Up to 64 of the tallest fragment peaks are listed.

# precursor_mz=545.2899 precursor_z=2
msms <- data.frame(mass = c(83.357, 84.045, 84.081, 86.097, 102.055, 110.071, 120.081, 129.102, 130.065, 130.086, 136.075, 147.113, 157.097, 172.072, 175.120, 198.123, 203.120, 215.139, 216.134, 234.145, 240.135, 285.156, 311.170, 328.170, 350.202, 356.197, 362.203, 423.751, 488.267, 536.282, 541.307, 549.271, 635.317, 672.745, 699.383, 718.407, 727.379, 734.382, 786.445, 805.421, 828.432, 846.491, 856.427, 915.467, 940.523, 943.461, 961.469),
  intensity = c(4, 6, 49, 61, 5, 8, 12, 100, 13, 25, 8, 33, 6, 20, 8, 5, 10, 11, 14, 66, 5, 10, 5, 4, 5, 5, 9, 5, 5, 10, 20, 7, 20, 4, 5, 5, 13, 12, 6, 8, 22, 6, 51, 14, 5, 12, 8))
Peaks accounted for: 84.081 imm K-17, 86.097 imm L/I, 129.102 y1-18, 130.086 y1-17, 147.113 y1, 172.072 b2, 285.156 b3, 356.197 b4, 362.203 y4, 536.282 prec-18(2+), 635.317 y7, 734.382 y8, 805.421 y9, 915.467 a11, 943.461 b11
Proposed sequence: GNLAVAMATGGK [0.99]
Modifications: none
Formula: C45H80N14O15S
Calculated monoisotopic mass: 1088.5648 Da
Share of listed intensity explained: 52%
Bond coverage: 6 of 11
Protein's organism: Bacillus atrophaeus

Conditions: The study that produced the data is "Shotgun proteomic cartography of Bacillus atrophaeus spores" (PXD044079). The specimen is from Bacillus atrophaeus ATCC 9372. Proteolysis was carried out with trypsin. The instrument was Q Exactive HF.